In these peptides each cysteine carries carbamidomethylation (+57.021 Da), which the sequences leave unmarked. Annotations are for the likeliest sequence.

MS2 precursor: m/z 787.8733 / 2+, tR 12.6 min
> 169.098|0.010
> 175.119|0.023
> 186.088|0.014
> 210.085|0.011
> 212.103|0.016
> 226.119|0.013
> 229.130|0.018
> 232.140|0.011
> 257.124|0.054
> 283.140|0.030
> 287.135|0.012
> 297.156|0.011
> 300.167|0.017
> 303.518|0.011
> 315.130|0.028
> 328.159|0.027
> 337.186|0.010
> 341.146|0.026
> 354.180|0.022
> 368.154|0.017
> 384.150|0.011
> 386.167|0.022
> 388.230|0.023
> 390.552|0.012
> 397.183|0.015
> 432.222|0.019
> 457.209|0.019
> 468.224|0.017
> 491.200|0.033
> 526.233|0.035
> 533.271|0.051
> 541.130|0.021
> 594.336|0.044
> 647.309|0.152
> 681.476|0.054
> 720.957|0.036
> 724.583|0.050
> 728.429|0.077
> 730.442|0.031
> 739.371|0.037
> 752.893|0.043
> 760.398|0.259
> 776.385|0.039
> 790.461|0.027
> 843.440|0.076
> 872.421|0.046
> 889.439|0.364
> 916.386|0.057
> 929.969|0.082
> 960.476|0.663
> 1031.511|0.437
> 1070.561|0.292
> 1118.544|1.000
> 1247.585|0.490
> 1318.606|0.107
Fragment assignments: y1 at 175.119 | y3 at 432.222 | y4 at 533.271 | y5 at 647.309 | y6 at 760.398 | y7 at 889.439 | y8 at 960.476 | y9 at 1031.511 | y10 at 1118.544 | y11 at 1247.585 | y12 at 1318.606 | b4 at 257.124 | b5 at 328.159 | b6 at 457.209 | y2-NH3 at 287.135 | y7-NH3 at 872.421 | b7-H2O at 526.233 | a4 at 229.130 | a5 at 300.167 | int(AGG) at 186.088 | int(GGAE) at 315.130
Candidate: AAGGAESAAELNTQER
Reliability: 99%
Not ruled out: none in contention
Modified residues: none; Elemental formula: C62H103N21O27; Calculated mass: 1573.7332 Da; Precursor error: -0.7 ppm; Explained intensity: 75%; Bond coverage: 11 of 15; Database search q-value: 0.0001; Protein: Sas10 C-terminal domain-containing protein (CHLRE_09g394399v5, A0A2K3DEF5); Protein positions: 461-476; Protein's organism: Chlamydomonas reinhardtii; Order not fixed by the main ion series: A1-G4, Q14-E15

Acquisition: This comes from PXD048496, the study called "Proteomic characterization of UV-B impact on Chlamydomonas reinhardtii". The sample derives from Chlamydomonas reinhardtii. Sample conditions: material: cells, membrane-enriched pellet; treatment: control (UV-B blocked); time: 16 h; medium: High Salt Medium. enzyme=trypsin. For these measurements the instrument was Q Exactive HF.